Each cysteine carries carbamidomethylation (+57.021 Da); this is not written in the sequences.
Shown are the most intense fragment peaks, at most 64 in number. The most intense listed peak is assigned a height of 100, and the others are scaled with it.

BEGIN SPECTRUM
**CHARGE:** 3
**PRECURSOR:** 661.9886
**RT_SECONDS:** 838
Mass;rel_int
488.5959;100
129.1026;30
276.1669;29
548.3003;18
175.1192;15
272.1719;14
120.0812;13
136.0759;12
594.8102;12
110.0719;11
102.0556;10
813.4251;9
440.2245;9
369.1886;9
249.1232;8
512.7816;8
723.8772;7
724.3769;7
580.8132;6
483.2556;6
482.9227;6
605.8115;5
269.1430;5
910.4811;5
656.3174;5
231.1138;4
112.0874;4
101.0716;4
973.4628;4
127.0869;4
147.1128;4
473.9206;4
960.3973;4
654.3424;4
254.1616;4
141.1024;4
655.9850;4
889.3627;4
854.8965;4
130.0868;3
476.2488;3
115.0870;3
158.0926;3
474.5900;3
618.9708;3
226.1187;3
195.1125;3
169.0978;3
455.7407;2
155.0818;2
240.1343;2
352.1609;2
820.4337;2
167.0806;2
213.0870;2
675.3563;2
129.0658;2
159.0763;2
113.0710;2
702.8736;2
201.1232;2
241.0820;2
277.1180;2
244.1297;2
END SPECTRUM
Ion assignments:
| m/z | ion |
|---|---|
| 175.1192 | y1 |
| 276.1669 | y2 |
| 476.2488 | y4 |
| 512.7816 | y9(2+) |
| 548.3003 | y10(2+) |
| 605.8115 | y11(2+) |
| 618.9708 | y16(3+) |
| 277.1180 | b2 |
| 889.3627 | b7 |
| 960.3973 | b8 |
| 854.8965 | b15(2+) |
| 158.0926 | y1-17 |
| 813.4251 | y7-17 |
| 910.4811 | y8-17 |
| 455.7407 | y8-17(2+) |
| 675.3563 | y12-17(2+) |
| 723.8772 | y13-17(2+) |
| 102.0556 | a1 |
| 249.1232 | a2 |
| 655.9850 | precursor-18(3+) |
| 656.3174 | precursor-17(3+) |
| 369.1886 | internal DPR |
| 440.2245 | internal PRDA |
| 112.0874 | Imm-R-17 |
| 120.0812 | Imm-F |
| 724.3769 | y13-17(2+)+i |
Sequence: EFEDPRDAPPPTRAETR (0.90)
Elemental formula: C84H130N26O30; Calculated mass: 1982.9446 Da; Error: -0.3 ppm; Source protein: U1 small nuclear ribonucleoprotein 70 kDa (SNRNP70, P08621); Location: 47-63; Precursor neutral mass: 1982.944 Da

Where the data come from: Organism(s): Homo sapiens. The sample: material: peripheral blood mononuclear cells; treatment: untreated control; extract: nuclear proteins; method: Q Exactive LC-MS/MS. Protease: trypsin. Ion dissociation was performed by HCD.